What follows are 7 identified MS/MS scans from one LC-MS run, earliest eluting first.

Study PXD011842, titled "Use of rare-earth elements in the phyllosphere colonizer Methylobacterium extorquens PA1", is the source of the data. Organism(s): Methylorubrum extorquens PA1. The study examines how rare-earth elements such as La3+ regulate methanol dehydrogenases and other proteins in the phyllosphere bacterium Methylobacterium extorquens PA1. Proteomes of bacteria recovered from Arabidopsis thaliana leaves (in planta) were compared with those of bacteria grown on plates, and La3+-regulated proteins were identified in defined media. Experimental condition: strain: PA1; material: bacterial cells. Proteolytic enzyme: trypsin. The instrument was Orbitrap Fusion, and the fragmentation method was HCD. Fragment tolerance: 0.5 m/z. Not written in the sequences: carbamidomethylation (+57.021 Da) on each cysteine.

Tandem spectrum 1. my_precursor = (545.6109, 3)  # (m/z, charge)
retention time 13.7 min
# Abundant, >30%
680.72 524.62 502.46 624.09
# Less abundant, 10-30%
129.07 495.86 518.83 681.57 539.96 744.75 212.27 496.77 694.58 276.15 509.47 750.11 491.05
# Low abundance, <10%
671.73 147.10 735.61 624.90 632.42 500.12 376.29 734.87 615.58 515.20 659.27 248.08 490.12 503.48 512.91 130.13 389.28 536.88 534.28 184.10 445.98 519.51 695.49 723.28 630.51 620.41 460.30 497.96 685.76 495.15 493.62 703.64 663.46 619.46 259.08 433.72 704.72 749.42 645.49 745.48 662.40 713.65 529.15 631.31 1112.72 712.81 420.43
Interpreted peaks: 147.10 -> y1 +K | 376.29 -> y4 +GAT | 619.46 -> y6 +NE | 445.98 -> y8 2+ +RD | 502.46 -> y9 2+ +I | 624.09 -> y11 2+ +NE | 680.72 -> y12 2+ +L | 276.15 -> b2 +M[Oxidation]K | 389.28 -> b3 +L | 632.42 -> b5 +NE | 745.48 -> b6 +I | 630.51 -> b10 2+ | 694.58 -> b12 2+ +GA | 129.07 -> y1-H2O | 671.73 -> y12-H2O 2+ or y12-NH3 2+ | 744.75 -> y13 2+ or b13 2+ | 539.96 -> precursor-H2O 3+
Candidate: M[Oxidation]KLNEIRDNEGATK (prob. 99%)
PTMs: oxidation on M1 | Mass error: +0.9 ppm | Residues the ladder does not order: M1-K2, N4-E5, R7-D8, N9-E10, G11-A12

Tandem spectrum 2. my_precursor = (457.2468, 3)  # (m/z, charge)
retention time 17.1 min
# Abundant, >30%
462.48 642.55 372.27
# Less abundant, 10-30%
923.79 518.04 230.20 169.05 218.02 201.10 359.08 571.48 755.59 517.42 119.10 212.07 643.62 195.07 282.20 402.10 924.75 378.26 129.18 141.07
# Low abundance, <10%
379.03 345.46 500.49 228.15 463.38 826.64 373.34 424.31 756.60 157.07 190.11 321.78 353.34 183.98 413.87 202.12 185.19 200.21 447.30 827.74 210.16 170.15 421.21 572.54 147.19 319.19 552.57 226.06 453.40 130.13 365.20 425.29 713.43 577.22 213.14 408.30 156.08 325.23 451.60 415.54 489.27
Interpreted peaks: 147.19 -> y1 +K | 372.27 -> y4 +PGA | 500.49 -> y5 +K | 571.48 -> y6 +A | 642.55 -> y7 +A | 321.78 -> y7 2+ | 755.59 -> y8 +I | 378.26 -> y8 2+ | 826.64 -> y9 +A | 413.87 -> y9 2+ | 923.79 -> y10 +P | 462.48 -> y10 2+ | 319.19 -> b3 +GCT | 447.30 -> b4 +Q | 129.18 -> y1-H2O | 190.11 -> a2 | 218.02 -> b2 or y2 | 373.34 -> y4 isotope | 572.54 -> y6 isotope | 643.62 -> y7 isotope | 756.60 -> y8 isotope | 827.74 -> y9 isotope | 924.75 -> y10 isotope
Candidate: GCTQPAIAAKPGAK (prob. 98%)
PTMs: only the fixed ones | Mass error: +0.1 ppm | Residues the ladder does not order: G1-T3, P11-A13

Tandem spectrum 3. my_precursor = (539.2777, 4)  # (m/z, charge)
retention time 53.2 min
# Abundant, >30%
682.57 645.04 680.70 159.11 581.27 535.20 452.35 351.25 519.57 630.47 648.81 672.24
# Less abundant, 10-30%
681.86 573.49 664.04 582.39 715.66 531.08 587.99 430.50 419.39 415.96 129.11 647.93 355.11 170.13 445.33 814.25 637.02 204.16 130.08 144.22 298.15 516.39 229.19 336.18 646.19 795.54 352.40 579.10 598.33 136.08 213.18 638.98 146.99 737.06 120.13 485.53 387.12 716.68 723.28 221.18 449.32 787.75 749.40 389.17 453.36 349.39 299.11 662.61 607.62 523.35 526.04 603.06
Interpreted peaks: 146.99 -> y1 +K | 204.16 -> y2 +G | 351.25 -> y3 +F | 452.35 -> y4 +T | 581.27 -> y5 +E | 682.57 -> y6 +T | 795.54 -> y7 +L | 523.35 -> b8 2+ | 645.04 -> b10 2+ +QD | 680.70 -> b11 2+ +A | 737.06 -> b12 2+ +L | 129.11 -> y1-H2O | 298.15 -> b2-NH3 | 120.13 -> Imm-F | 159.11 -> Imm-W | 453.36 -> y4 isotope
Candidate: WKTFKPEQQDALTETFGK (prob. 99%)
PTMs: none | Mass error: +1.1 ppm | Residues the ladder does not order: W1-Q8, Q9-D10

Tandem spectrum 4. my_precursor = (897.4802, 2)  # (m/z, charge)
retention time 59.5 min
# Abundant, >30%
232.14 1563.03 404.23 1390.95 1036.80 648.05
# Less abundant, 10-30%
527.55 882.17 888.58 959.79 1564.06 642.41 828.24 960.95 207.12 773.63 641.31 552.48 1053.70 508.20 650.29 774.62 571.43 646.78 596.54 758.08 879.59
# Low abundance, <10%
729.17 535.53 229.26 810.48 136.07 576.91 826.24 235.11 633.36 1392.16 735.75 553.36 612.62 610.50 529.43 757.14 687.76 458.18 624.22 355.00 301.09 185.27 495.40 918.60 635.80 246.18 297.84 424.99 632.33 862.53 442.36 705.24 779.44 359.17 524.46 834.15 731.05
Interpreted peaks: 232.14 -> y2 +GR | 404.23 -> y4 +GD | 1053.70 -> y10 | 527.55 -> y10 2+ | 576.91 -> y11 2+ +V | 612.62 -> y12 2+ +A | 648.05 -> y13 2+ +A | 571.43 -> b6 | 642.41 -> b7 +A | 1390.95 -> b14 | 1563.03 -> b16 +GD | 810.48 -> a9 or b17 2+ | 888.58 -> precursor-H2O 2+ | 1564.06 -> b16 isotope
Candidate: SAVLEAAVPAPLRDGDGR (prob. 90%)
PTMs: none | Mass error: +1.5 ppm | Residues the ladder does not order: S1-E5, P9-D14, G15-D16, G17-R18

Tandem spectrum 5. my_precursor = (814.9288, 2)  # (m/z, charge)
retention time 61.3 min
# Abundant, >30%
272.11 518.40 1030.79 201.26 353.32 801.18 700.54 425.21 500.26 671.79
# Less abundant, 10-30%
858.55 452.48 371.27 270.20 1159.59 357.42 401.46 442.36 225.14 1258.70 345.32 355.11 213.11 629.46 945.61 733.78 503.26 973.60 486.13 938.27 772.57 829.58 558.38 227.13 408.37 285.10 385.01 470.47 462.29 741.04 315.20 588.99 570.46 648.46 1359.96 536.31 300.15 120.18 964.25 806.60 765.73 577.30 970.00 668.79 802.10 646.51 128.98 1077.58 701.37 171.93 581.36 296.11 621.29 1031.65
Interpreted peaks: 272.11 -> y2 +PR | 401.46 -> y3 +E | 500.26 -> y4 +V | 700.54 -> y6 +SL | 801.18 -> y7 +T | 858.55 -> y8 +G | 973.60 -> y9 +D | 1030.79 -> y10 +G | 1159.59 -> y11 +E | 1258.70 -> y12 +V | 1359.96 -> y13 +T | 270.20 -> b3 +IGV | 371.27 -> b4 +T | 470.47 -> b5 +V | 353.32 -> b4-H2O | 452.48 -> b5-H2O | 581.36 -> b6-H2O | 442.36 -> a5 | 701.37 -> y6 isotope | 802.10 -> y7 isotope | 1031.65 -> y10 isotope
Candidate: IGVTVEGDGTSLVEPR (prob. 99%)
PTMs: none | Mass error: +0.8 ppm | Residues the ladder does not order: I1-V3, S11-L12, P15-R16

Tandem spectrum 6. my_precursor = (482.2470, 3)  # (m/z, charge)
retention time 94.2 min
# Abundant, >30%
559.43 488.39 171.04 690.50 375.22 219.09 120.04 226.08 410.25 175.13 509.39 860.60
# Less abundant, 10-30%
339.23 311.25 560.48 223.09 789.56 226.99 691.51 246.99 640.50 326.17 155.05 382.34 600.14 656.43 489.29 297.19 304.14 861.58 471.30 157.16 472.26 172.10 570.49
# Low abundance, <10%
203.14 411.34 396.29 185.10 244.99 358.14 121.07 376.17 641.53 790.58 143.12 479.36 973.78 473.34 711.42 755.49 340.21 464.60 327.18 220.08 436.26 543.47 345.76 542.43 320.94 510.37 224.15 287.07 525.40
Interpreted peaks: 175.13 -> y1 +R | 304.14 -> y2 +E | 375.22 -> y3 +A | 488.39 -> y4 +L | 244.99 -> y4 2+ | 559.43 -> y5 +A | 690.50 -> y6 +M | 345.76 -> y6 2+ | 789.56 -> y7 +V | 860.60 -> y8 +A | 973.78 -> y9 +I | 600.14 -> y12 2+ +PGA | 656.43 -> b7 | 755.49 -> b8 +V | 479.36 -> b10 2+ +MA | 157.16 -> y1-H2O | 326.17 -> b3-H2O | 219.09 -> a2 | 376.17 -> y3 isotope | 489.29 -> y4 isotope | 560.48 -> y5 isotope | 691.51 -> y6 isotope | 790.58 -> y7 isotope | 861.58 -> y8 isotope
Candidate: DMPGAIAVMALAER (prob. 99%)
PTMs: none | Mass error: -1.5 ppm | Residues the ladder does not order: D1-M2, P3-A5

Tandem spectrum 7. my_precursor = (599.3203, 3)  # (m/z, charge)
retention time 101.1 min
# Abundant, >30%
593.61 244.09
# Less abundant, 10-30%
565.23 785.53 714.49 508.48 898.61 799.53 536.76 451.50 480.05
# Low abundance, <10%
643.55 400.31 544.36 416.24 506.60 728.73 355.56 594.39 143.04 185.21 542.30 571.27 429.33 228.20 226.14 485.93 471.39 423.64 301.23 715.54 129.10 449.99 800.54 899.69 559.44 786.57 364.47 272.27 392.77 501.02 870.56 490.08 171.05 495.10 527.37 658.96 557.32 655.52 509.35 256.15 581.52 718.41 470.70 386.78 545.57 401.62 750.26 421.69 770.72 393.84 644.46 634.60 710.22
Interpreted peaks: 244.09 -> y2 +PK | 416.24 -> y4 +GD | 544.36 -> y5 +Q | 643.55 -> y6 +V | 714.49 -> y7 +A | 785.53 -> y8 +A | 429.33 -> b4 | 799.53 -> b8 | 400.31 -> b8 2+ | 527.37 -> y5-NH3 | 272.27 -> a3 | 898.61 -> y9 or b9 | 593.61 -> precursor-H2O 3+ | 644.46 -> y6 isotope | 715.54 -> y7 isotope | 786.57 -> y8 isotope | 800.54 -> b8 isotope
Candidate: LGEEAVEAVIAAVQGDPK (prob. 99%)
PTMs: none | Mass error: +1.5 ppm | Residues the ladder does not order: L1-E4, A5-A8, V9-I10, G15-D16, P17-K18